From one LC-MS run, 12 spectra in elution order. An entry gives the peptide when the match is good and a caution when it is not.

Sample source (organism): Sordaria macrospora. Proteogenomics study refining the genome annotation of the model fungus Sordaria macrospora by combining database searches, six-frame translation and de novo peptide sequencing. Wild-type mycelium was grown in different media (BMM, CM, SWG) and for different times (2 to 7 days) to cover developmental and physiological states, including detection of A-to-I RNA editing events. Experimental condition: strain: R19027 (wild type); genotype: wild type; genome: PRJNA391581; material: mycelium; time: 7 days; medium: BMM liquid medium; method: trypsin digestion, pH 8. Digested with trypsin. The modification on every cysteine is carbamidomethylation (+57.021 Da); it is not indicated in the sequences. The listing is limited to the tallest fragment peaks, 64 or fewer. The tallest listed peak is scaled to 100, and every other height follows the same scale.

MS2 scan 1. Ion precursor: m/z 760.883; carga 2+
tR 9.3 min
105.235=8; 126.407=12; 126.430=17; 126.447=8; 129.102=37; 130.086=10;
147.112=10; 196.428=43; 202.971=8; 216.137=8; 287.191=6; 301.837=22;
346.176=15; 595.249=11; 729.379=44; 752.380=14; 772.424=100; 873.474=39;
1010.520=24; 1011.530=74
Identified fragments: -
ID: not identified

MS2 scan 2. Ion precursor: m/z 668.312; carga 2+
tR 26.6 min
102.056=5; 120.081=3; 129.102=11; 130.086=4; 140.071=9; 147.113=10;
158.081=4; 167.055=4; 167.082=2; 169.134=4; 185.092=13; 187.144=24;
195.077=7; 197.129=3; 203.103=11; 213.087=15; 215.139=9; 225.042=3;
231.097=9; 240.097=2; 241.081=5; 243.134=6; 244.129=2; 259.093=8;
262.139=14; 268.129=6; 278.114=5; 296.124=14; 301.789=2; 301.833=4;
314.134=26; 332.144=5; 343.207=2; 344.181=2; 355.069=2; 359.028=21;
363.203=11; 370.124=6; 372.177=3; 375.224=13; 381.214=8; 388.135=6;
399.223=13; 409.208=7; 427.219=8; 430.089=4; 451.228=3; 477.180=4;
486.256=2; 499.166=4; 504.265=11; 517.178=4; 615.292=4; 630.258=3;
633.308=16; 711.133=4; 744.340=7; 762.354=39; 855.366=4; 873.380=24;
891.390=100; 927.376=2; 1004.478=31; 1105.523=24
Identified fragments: -
ID: no peptide assigned

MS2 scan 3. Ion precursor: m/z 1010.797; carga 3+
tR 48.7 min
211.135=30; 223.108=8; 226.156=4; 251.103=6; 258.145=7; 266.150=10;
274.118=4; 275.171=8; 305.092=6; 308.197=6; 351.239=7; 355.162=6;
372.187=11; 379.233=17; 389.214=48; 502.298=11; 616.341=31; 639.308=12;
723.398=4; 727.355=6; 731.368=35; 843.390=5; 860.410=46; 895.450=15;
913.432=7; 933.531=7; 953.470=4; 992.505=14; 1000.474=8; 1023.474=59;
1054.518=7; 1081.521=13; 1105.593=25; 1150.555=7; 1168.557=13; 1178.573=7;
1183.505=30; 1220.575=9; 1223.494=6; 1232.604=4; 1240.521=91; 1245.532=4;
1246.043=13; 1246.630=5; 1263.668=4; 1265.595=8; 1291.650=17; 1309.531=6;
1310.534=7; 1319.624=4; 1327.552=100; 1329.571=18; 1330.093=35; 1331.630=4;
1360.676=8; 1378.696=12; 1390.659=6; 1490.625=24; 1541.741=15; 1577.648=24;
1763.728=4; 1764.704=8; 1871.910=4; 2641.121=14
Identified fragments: -
ID: unknown

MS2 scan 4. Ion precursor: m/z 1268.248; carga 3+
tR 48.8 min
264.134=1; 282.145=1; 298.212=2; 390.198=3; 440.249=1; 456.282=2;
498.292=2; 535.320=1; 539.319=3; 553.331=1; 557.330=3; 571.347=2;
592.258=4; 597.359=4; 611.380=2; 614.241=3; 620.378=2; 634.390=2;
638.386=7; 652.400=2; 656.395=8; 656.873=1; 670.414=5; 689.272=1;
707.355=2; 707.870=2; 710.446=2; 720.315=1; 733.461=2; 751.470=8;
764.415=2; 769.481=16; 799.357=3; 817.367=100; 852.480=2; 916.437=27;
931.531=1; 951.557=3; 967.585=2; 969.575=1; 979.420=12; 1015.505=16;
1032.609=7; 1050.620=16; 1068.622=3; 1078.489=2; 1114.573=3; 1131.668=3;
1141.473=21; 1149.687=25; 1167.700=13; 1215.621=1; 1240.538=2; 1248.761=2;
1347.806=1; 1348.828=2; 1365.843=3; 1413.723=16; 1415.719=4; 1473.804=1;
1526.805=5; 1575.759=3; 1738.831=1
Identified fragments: -
ID: none found

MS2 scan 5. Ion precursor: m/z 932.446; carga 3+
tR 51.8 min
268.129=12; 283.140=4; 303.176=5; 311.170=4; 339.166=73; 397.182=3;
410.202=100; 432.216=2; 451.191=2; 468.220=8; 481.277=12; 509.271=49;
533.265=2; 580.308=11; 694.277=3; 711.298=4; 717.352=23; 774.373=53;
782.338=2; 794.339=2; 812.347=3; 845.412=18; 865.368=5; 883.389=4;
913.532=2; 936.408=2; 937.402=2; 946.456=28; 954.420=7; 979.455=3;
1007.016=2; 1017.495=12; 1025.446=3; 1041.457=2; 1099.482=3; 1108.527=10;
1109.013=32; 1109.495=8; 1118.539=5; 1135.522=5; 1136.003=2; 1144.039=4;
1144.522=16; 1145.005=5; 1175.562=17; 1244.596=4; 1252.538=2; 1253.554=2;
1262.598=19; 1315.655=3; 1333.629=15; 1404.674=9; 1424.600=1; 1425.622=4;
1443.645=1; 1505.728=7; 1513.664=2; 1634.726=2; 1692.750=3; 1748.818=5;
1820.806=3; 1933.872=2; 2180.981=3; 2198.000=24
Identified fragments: -
ID: unassigned

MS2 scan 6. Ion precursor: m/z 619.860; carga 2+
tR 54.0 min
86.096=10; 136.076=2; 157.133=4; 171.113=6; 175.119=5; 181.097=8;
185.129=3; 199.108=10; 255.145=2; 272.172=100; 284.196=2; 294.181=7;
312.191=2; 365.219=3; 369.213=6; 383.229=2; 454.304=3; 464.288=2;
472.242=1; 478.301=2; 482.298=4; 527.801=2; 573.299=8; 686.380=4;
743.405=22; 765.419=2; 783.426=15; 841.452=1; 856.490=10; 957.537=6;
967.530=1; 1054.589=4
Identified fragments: -
ID: unassigned

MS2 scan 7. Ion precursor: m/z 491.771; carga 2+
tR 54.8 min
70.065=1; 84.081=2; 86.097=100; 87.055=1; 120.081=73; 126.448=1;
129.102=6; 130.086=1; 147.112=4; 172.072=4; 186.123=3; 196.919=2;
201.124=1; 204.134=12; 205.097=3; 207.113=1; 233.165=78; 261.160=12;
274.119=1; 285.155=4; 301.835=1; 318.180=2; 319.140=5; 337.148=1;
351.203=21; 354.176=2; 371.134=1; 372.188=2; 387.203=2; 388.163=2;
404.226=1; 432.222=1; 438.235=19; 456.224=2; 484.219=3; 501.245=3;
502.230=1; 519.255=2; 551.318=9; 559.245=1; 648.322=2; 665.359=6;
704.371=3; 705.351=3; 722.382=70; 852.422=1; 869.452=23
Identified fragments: -
ID: unknown

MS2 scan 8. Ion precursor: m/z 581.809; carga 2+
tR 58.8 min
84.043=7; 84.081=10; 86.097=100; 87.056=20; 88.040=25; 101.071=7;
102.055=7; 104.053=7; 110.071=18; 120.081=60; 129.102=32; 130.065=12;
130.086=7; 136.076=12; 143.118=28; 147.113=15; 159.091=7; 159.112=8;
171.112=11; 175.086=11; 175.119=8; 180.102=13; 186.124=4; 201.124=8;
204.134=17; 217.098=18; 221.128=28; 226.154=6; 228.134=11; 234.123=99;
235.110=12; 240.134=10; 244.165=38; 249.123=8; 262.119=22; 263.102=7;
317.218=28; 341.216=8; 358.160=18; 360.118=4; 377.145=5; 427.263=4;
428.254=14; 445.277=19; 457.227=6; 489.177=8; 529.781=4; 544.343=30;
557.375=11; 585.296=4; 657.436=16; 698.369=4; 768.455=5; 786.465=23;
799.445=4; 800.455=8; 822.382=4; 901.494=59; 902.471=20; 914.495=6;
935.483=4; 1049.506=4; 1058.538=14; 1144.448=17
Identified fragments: -
ID: not identified

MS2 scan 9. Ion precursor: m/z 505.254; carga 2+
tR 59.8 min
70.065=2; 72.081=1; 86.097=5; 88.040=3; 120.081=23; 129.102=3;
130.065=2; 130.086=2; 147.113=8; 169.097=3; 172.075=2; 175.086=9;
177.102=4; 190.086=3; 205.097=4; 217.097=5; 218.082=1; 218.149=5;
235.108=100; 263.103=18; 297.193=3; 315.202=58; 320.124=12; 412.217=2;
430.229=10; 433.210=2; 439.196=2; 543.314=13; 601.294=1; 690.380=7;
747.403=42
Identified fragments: -
ID: unassigned

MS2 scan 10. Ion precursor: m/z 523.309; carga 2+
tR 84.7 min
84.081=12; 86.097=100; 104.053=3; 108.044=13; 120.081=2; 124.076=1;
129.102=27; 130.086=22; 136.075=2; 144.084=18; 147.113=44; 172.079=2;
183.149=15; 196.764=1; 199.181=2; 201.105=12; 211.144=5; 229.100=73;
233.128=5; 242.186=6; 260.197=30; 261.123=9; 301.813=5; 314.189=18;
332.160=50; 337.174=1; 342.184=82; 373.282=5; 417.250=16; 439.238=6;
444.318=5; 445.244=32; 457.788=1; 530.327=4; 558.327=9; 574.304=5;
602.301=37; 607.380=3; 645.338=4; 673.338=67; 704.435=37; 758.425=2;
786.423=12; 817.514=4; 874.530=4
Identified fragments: -
ID: none found

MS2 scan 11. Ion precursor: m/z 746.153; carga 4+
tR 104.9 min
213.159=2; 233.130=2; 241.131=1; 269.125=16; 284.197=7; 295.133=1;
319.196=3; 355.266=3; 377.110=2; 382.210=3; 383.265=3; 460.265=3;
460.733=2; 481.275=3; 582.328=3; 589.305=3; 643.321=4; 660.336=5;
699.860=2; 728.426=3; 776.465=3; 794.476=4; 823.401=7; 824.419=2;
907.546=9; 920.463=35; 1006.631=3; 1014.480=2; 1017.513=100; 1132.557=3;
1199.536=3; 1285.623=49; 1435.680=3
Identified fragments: -
ID: none found

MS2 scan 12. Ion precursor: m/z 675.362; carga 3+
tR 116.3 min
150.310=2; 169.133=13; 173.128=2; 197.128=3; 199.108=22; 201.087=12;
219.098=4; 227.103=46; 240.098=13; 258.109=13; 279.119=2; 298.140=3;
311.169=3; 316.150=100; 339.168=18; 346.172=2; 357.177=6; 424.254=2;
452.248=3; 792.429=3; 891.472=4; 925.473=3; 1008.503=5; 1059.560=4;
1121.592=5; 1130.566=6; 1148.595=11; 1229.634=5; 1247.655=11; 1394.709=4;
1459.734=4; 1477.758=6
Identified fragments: -
ID: no confident match